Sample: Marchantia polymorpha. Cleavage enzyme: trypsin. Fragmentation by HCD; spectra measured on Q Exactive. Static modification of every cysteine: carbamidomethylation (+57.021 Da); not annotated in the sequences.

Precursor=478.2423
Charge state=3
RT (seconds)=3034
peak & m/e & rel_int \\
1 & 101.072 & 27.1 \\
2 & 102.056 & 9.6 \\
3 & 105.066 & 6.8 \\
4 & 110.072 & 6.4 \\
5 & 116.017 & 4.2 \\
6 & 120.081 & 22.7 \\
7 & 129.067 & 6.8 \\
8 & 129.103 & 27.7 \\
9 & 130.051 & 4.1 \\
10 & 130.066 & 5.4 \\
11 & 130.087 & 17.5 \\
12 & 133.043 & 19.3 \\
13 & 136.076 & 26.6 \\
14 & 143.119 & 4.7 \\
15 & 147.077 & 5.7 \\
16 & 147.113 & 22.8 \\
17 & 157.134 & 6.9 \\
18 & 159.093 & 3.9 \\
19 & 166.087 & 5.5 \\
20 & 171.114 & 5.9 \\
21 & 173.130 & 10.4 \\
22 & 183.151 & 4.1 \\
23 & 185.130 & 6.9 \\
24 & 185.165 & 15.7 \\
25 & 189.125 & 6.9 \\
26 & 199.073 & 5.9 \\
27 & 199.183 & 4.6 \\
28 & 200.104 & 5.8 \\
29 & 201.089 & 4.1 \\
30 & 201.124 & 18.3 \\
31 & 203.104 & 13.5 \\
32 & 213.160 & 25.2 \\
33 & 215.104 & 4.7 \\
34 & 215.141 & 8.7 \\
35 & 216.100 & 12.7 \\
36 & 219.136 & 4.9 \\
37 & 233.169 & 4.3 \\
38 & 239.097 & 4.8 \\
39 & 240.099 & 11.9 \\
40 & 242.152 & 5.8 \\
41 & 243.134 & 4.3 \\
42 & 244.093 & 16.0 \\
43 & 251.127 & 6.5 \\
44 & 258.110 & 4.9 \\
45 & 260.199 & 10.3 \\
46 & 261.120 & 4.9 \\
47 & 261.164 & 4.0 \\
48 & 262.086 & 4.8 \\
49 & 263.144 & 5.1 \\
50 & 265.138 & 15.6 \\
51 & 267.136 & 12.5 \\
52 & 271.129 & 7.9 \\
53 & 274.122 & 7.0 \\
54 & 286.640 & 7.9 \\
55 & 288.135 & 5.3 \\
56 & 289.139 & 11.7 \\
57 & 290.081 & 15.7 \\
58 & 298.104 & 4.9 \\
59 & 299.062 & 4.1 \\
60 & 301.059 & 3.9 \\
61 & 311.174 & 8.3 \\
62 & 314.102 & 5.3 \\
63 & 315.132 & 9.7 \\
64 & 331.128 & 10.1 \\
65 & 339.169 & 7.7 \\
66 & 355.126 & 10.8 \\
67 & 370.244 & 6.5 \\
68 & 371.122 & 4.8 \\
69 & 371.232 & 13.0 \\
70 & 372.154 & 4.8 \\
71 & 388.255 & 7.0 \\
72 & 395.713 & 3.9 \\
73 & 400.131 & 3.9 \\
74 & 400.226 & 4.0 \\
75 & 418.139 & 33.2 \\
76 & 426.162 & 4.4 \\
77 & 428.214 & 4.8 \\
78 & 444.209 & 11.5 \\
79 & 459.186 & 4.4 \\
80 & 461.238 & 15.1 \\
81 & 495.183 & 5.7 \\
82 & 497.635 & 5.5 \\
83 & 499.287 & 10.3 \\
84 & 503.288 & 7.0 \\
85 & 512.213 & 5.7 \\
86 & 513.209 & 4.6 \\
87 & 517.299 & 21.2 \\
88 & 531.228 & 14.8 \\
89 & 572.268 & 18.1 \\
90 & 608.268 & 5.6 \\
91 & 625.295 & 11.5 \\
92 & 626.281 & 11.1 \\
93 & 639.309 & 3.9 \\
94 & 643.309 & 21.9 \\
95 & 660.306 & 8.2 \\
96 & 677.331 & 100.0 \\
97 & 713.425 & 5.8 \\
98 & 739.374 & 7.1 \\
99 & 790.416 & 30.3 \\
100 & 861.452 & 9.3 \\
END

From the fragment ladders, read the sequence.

Converting the precursor at m/z 478.2423 (3+) to neutral mass gives 1431.705 Da.

y series | from C-terminus | start H2O + H+ (19.018):
y1 147.113: +128.095 = K
y2 260.199: +113.086 = L/I
y3 388.255: +128.056 = Q
y4 517.299: +129.044 = E
y5 677.331: +160.032 = C(+57.02)
y6 790.416: +113.085 = L/I
y7 861.452: +71.036 = A
Remaining mass between the last y ion and MH+: 571.26 = a gap that this step does not resolve

b ladder (N-terminus first), start = proton (1.007):
b2 201.124: +200.117 = possibly L/I + S, or T + V
b4 444.209: +243.085 = possibly D + Q, or E + N, or G + W
b5 572.268: +128.059 = Q
b6 643.309: +71.041 = A

Sequence with mass gaps: (200.117 Da)(243.085 Da)QALCEQLK. I and L are not distinguished.

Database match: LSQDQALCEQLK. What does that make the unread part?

200.117: LS, 200.116 by calculation
243.085: QD, 243.086 by calculation
Its calculated mass is 1431.703 Da, and the precursor gives 1431.705.

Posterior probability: 99%
What each peak is: 147.113 y1 | 260.199 y2 | 388.255 y3 | 517.299 y4 | 677.331 y5 | 339.169 y5^2 | 790.416 y6 | 395.713 y6^2 | 861.452 y7 | 201.124 b2 | 444.209 b4 | 572.268 b5 | 643.309 b6 | 129.103 y1-H2O | 130.087 y1-NH3 | 370.244 y3-H2O | 371.232 y3-NH3 | 499.287 y4-H2O | 311.174 b3-H2O | 625.295 b6-H2O | 626.281 b6-NH3 | 739.374 b7-NH3 | 173.130 a2 | 315.132 internal DQA | 331.128 internal SQD | 372.154 internal QDQ | 400.131 internal CEQ-H2O | 418.139 internal CEQ | 428.214 internal DQAL | 459.186 internal SQDQ | 531.228 internal LCEQ | 101.072 Q immonium | 102.056 E immonium | 133.043 C(cam) immonium